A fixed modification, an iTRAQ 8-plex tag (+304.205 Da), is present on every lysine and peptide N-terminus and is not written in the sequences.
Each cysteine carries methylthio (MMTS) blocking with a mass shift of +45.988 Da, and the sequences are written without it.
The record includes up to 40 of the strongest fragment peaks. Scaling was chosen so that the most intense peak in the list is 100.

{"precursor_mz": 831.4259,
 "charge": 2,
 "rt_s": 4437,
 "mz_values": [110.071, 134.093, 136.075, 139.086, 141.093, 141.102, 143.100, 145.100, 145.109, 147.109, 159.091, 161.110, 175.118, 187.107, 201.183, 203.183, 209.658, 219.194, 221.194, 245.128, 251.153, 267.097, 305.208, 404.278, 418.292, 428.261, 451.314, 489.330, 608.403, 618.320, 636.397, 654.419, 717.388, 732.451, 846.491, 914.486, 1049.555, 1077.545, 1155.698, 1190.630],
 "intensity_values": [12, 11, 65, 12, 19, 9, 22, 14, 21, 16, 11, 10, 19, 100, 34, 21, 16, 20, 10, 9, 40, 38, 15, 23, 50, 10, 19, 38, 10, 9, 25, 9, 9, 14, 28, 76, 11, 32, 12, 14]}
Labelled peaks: y2 187.11 | b1 418.29 | b2 489.33 | b3 636.40 | b5 914.49 | b6 1077.55 | b7 1190.63 | a3 608.40 | a6 1049.56 | immonium Y 136.08 | cleaved tag 305.21
Rank 1: LAFYDYIGNNPA
Confidence in the match: confident
Formula: C71[13C]7H112N17[15N]O22; Mass error: -1.9 ppm; Bonds covered: 7 of 11; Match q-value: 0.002; Precursor neutral mass: 1660.837 Da; Termini: one end was not made by the enzyme; Order not shown by the fragments: Y4-D5, G8-N10, P11-A12

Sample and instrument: Sample from Triticum aestivum. Experimental condition: strain: near-isogenic line pair qDSI.4B.1-8; material: flag leaf; time: 7 days after anthesis; fraction: 8. Peptides were produced with trypsin as the protease. MS/MS acquired on Q Exactive HF.